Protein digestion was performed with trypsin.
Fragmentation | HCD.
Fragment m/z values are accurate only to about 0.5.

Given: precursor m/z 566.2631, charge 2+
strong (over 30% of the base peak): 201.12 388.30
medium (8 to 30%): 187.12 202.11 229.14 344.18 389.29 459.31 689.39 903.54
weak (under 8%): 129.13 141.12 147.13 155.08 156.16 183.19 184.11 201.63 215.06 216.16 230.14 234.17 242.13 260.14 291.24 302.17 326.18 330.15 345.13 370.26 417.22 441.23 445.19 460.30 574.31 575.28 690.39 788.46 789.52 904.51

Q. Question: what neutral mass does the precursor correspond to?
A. The value is 1130.512 Da, the product of (m/z − 1.00728) and 2.

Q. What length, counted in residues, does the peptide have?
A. Peptide length = 11 residues.

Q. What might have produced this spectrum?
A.
- DLDVDDAPGSK, high

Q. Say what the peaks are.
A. 147.13 -> y1 +K; 234.17 -> y2 +S; 291.24 -> y3 +G; 388.30 -> y4 +P; 459.31 -> y5 +A; 574.31 -> y6 +D; 689.39 -> y7 +D; 788.46 -> y8 +V; 903.54 -> y9 +D; 229.14 -> b2 +DL; 344.18 -> b3 +D; 129.13 -> y1-H2O; 370.26 -> y4-H2O; 441.23 -> y5-H2O; 326.18 -> b3-H2O; 201.12 -> a2; 389.29 -> y4 isotope; 460.30 -> y5 isotope; 575.28 -> y6 isotope; 690.39 -> y7 isotope; 789.52 -> y8 isotope; 904.51 -> y9 isotope

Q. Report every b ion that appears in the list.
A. b2 and b3.

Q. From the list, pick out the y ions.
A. y1, y2, y3, y4, y5, y6, y7, y8 and y9.